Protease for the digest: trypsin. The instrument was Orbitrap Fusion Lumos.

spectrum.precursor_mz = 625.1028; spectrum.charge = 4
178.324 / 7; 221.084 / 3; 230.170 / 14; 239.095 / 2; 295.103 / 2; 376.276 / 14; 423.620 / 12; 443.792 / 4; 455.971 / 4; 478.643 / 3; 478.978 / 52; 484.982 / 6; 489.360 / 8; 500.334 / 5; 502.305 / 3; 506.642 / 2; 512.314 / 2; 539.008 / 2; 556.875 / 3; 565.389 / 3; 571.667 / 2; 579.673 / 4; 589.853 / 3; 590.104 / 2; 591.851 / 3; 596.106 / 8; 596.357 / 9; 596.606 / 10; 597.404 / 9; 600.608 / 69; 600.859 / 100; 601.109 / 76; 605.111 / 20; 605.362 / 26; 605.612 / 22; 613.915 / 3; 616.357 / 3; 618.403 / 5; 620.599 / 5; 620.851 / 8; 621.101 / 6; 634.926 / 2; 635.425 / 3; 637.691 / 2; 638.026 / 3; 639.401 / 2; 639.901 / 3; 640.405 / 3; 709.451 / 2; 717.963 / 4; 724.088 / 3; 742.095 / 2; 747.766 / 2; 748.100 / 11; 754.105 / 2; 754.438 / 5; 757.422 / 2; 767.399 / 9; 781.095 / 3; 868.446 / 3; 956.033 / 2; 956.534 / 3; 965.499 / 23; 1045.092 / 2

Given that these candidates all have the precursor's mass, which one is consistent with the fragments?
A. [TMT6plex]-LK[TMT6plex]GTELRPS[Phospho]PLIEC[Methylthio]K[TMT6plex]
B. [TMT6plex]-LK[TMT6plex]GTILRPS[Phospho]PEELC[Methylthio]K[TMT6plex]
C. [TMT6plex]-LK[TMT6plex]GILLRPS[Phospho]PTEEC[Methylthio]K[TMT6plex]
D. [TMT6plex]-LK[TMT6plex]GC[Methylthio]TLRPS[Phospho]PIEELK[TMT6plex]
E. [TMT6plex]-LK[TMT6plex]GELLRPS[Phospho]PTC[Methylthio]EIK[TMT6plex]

E, namely [TMT6plex]-LK[TMT6plex]GELLRPS[Phospho]PTC[Methylthio]EIK[TMT6plex]. Count of matched b and y ions: 2 for A, 3 for B, 1 for C, 3 for D and 12 for E.

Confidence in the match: confident, 99%
Ions assigned:
230.170: whole tag
376.276: y1
423.620: b7^3+
443.792: b4^2+
455.971: b8^3+
489.360: y2
500.334: b5^2+
556.875: b6^2+
600.608: precursor-H3PO4^4+
600.859: precursor-H3PO4^4+ isotope
601.109: precursor-H3PO4^4+ 2nd isotope
618.403: y3
620.599: precursor-H2O^4+
620.851: precursor-NH3^4+
621.101: precursor-NH3^4+ isotope
634.926: b7^2+
635.425: b7^2+ isotope
717.963: b9-H3PO4^2+
757.422: y11-H3PO4^2+
767.399: y4
868.446: y5
956.033: b13-H3PO4^2+
956.534: b13-H3PO4^2+ isotope
965.499: y6